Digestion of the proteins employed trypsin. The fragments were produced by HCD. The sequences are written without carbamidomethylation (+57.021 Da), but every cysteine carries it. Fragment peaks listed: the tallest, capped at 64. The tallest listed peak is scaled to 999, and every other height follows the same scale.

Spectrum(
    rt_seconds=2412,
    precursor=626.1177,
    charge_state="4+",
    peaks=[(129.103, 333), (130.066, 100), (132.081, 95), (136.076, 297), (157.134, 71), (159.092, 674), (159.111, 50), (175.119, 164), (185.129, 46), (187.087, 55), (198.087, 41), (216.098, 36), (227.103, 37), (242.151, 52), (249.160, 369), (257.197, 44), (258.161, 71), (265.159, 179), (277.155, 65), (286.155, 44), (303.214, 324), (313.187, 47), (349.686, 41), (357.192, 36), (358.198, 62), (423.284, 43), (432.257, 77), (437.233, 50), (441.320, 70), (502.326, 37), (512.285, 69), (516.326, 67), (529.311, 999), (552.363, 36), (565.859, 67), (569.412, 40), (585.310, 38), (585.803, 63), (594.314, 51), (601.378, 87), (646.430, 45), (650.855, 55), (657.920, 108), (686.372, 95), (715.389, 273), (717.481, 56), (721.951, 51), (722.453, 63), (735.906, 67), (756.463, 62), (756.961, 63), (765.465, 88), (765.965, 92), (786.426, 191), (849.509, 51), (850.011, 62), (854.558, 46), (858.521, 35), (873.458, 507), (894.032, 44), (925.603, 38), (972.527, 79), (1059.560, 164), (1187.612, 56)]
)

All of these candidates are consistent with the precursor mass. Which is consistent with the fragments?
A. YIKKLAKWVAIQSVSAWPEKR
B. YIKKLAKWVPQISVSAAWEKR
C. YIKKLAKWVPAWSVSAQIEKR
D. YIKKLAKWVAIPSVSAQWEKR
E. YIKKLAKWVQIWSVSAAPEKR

Select A (YIKKLAKWVAIQSVSAWPEKR).

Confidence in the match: 0.99
Ions assigned: 175.119 is y1+, 303.214 is y2+, 432.257 is y3+, 529.311 is y4+, 265.159 is y4++, 715.389 is y5+, 358.198 is y5++, 786.426 is y6+, 873.458 is y7+, 437.233 is y7++, 972.527 is y8+, 1059.560 is y9+, 1187.612 is y10+, 594.314 is y10++, 650.855 is y11++, 686.372 is y12++, 735.906 is y13++, 277.155 is b2+, 646.430 is b5+, 423.284 is b7++, 516.326 is b8++, 565.859 is b9++, 601.378 is b10++, 657.920 is b11++, 721.951 is b12++, 765.465 is b13++, 858.521 is b15++, 894.032 is b16++, 512.285 is y4-NH3+, 349.686 is y5-NH3++, 585.310 is y10-H2O++, 585.803 is y10-NH3++, 756.463 is b13-H2O++, 849.509 is b15-H2O++, 249.160 is a2+, 157.134 is internal LA-CO, 185.129 is internal LA, 198.087 is internal QS-H2O, 216.098 is internal QS, 227.103 is internal PE, 242.151 is internal IQ, 257.197 is internal KK, 258.161 is internal WV-CO, 286.155 is internal WV, 313.187 is internal AIQ, 357.192 is internal WVA, 441.320 is internal KKLA, 136.076 is Imm-Y, 159.092 is Imm-W, 722.453 is b12++ isotope, 756.961 is b13-H2O++ isotope, 765.965 is b13++ isotope, 850.011 is b15-H2O++ isotope